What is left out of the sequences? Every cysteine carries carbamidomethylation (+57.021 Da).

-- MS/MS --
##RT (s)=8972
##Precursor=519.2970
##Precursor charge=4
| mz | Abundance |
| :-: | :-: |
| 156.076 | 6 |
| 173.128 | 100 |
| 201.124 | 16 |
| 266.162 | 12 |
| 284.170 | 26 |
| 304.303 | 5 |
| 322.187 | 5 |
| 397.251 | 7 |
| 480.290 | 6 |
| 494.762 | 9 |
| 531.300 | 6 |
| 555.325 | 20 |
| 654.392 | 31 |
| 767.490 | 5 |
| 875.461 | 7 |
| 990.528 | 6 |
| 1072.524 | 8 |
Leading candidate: TVQTVLAHLENTIVSAIHK [0.90]
Modifications: none
Elemental formula: C92H156N26O28
Calculated mass: 2073.1582 Da
Precursor error: +0.3 ppm
Bond coverage: 6 of 18
Observed mass: 2073.159 Da
Assignments: 173.13 a2; 201.12 b2; 266.16 y2-H2O; 284.17 y2; 322.19 int. LAH; 397.25 y3; 555.33 y5; 654.39 y6; 767.49 y7

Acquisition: The biological material was derived from Cupriavidus metallidurans CH34. Conditions of this sample: medium: Tris-buffered mineral salt medium with sodium gluconate. The proteins underwent trypsin digestion. The peptide ions were fragmented by HCD; the mass spectrometer was Orbitrap Exploris 480.